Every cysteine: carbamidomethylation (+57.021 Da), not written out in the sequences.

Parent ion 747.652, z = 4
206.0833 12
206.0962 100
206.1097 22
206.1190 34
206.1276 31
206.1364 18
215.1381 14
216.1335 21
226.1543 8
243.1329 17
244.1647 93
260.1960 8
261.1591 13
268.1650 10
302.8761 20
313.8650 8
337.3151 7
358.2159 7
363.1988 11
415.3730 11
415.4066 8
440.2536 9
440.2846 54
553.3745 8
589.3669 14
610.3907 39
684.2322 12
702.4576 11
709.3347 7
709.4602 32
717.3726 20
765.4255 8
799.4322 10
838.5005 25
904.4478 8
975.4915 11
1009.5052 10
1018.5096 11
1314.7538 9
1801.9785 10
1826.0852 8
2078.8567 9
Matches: {"SKFILLDNTVHLFSM[Oxidation]EGSIEVGIPVPK as its M+1 isotope": "55%", "SKFILLDN[Deamidated]TVHLFSM[Oxidation]EGSIEVGIPVPK": "30%"}
Neutral mass: 2986.579 Da (M+1 peak)
Fragment ions (first sequence):
206.0833 12 ?
206.0962 100 ?
206.1097 22 ?
206.1190 34 ?
206.1276 31 ?
206.1364 18 ?
215.1381 14 internal IE-28
216.1335 21 b_2
226.1543 8 y_2-18
243.1329 17 internal IE
244.1647 93 y_2
260.1960 8 ?
261.1591 13 internal FI
268.1650 10 internal GIP
302.8761 20 ?
313.8650 8 ?
337.3151 7 ?
358.2159 7 ?
363.1988 11 b_3
415.3730 11 ?
415.4066 8 ?
440.2536 9 ?
440.2846 54 y_4
553.3745 8 y_5
589.3669 14 b_5
610.3907 39 y_6
684.2322 12 ?
702.4576 11 b_6
709.3347 7 ?
709.4602 32 y_7
717.3726 20 ?
765.4255 8 ?
799.4322 10 b_14-18(2+)
838.5005 25 y_8
904.4478 8 ?
975.4915 11 ?
1009.5052 10 b_18-18(2+)
1018.5096 11 b_18(2+)
1314.7538 9 ?
1801.9785 10 ?
1826.0852 8 ?
2078.8567 9 ?

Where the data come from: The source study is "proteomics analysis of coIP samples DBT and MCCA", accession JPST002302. Derived from Mus musculus. Sample conditions: genotype: wild type; treatment: anti-MCCA antibody pull-down. Peptides were produced with trypsin as the protease. Peptides were fragmented with HCD and the spectra were recorded on Q Exactive.